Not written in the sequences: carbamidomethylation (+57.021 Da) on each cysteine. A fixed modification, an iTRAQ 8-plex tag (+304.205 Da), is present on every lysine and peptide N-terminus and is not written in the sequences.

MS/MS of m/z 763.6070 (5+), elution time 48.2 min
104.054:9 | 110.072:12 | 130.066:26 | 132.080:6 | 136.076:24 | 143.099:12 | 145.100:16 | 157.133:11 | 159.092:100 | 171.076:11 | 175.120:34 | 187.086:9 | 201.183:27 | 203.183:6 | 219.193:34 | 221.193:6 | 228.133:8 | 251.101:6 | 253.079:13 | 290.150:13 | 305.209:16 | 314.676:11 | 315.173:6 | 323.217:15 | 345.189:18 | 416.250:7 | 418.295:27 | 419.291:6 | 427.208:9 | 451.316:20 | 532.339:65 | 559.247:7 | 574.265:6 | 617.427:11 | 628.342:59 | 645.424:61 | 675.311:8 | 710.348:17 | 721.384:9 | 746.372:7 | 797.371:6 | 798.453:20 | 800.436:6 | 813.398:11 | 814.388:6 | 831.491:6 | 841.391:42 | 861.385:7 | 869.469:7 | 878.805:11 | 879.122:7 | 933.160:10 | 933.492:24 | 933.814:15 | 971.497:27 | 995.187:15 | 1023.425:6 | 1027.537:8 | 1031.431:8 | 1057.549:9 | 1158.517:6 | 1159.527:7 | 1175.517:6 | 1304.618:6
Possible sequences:
  LNIWANYVEEEKEEKVEELQHDR selected as M+1 [0.35]
  LNIWAN(+0.98)YVEEEKEEKVEELQHDR [0.35]
  LNIWANYVEEEKEEKVEELQ(+0.98)HDR [0.10]
Fragment assignments, taking the likeliest candidate:
mz,ion
110.07,H immonium
136.08,Y immonium
159.09,W immonium
175.12,y1
290.15,y2
418.30,b1
427.21,y3
532.34,b2
617.43,a3
645.42,b3
831.49,b4
878.81,y16 3+
933.16,y17 3+
933.49,y17 3+ isotope

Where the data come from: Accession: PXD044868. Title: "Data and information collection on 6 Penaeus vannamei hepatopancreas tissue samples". Source species: Penaeus vannamei. Conditions of this sample: material: hepatopancreas; treatment: white spot syndrome virus infection; time: 12 h post infection. Proteolysis was carried out with trypsin. Measurements were performed with Q Exactive HF as the instrument.